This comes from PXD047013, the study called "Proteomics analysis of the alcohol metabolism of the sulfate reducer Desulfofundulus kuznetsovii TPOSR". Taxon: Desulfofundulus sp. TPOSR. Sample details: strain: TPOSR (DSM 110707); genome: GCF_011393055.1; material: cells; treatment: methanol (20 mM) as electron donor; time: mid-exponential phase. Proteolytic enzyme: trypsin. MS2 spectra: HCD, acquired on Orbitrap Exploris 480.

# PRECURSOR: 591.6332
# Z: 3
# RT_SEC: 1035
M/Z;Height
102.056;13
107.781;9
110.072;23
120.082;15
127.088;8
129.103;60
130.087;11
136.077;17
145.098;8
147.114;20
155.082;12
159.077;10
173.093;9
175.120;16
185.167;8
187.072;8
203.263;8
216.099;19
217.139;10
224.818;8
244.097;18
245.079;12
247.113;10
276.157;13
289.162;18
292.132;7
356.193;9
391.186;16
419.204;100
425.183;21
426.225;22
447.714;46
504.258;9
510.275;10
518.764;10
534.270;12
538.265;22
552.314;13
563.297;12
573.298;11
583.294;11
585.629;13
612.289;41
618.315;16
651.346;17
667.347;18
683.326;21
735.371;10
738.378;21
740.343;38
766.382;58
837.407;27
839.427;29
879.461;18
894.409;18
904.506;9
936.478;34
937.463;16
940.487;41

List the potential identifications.
TADHIIDIGPGAGEHGGR
ID confidence: confident

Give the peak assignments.
- y1 +R, 175.120
- y3 +GG, 289.162
- y4 +H, 426.225
- y6 +GE, 612.289
- y7 +A, 683.326
- y8 +G, 740.343
- y9 +P, 837.407
- y9²⁺, 419.204
- y10 +G, 894.409
- y10²⁺, 447.714
- y11²⁺ +I, 504.258
- y13²⁺ +ID, 618.315
- y16³⁺ +DHI, 534.270
- b2 +TA, 173.093
- b4 +DH, 425.183
- b5 +I, 538.265
- b6 +I, 651.346
- b7 +D, 766.382
- b8 +I, 879.461
- b9 +G, 936.478
- b2-H2O, 155.082
- a2, 145.098
- a7, 738.378
- p-H2O³⁺, 585.629
- internal AD-CO, 159.077
- internal AD, 187.072
- E immonium, 102.056
- H immonium, 110.072